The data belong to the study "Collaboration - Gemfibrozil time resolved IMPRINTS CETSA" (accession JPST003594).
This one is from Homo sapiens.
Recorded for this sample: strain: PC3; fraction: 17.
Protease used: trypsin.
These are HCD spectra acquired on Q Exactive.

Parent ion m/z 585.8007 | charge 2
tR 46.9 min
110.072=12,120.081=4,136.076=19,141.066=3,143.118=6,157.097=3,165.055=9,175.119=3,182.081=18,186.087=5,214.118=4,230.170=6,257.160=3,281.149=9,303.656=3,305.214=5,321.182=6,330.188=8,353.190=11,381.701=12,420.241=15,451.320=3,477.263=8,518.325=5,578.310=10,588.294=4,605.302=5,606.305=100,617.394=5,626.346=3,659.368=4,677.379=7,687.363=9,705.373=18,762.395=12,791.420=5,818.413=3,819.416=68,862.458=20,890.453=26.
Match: (tmtpro)-DGEVGGAVY (prob. 0.99)
Modified residues: a TMTpro tag on the N-terminus
Calculated monoisotopic mass: 1169.5889 Da
Mass error: -1.8 ppm
Backbone bonds with an ion: 8 of 8
From protein: Integrin alpha-6 (ITGA6, P23229)
Location: 383-391
Species: Homo sapiens
Observed mass: 1169.587 Da
Cleavage: one end was not made by the enzyme
Peak annotations: 136.076 = imm(Y), 157.097 = internal-VG, 182.081 = y1, 186.087 = internal-GGA, 214.118 = internal-VGG, 281.149 = y2, 305.214 = whole tag, 420.241 = b1, 477.263 = b2, 578.310 = a3, 588.294 = b3-H2O, 606.305 = b3, 677.379 = a4, 687.363 = b4-H2O, 705.373 = b4, 762.395 = b5, 791.420 = a6, 819.416 = b6, 862.458 = a7, 890.453 = b7